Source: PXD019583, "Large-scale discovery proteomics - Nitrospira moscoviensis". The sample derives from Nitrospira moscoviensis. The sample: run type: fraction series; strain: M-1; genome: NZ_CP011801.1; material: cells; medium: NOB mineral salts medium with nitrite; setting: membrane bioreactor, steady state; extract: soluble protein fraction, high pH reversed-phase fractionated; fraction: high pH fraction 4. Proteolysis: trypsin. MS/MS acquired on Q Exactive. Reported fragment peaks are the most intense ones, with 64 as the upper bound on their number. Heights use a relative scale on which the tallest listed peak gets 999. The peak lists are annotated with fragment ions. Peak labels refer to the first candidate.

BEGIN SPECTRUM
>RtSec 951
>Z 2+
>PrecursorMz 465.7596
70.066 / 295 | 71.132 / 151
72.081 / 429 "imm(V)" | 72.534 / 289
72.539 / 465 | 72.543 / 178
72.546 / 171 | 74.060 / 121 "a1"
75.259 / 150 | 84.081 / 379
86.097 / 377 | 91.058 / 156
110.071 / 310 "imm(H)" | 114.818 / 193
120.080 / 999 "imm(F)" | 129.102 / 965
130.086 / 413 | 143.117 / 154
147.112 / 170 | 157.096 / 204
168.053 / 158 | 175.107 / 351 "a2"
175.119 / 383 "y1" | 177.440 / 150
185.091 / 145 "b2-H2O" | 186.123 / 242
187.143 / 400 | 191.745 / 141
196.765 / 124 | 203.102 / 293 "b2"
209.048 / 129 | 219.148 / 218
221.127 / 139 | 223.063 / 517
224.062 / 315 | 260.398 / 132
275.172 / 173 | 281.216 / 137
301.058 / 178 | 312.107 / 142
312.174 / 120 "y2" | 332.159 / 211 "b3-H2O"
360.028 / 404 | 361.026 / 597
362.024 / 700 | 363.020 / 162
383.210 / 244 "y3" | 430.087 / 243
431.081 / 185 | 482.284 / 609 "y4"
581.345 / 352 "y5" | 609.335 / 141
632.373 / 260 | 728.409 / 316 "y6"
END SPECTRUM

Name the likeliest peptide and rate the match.
TTFVVAHR (99%)

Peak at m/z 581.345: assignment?
For m/z 581.345, the assignment is y5: the last 5 residues (VVAHR), charge 1+.

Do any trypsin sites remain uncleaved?
Missed sites: 0.

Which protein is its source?
Lipid A export ATP-binding/permease protein MsbA (msbA, A0A0K2GHZ7), residues 505 to 512.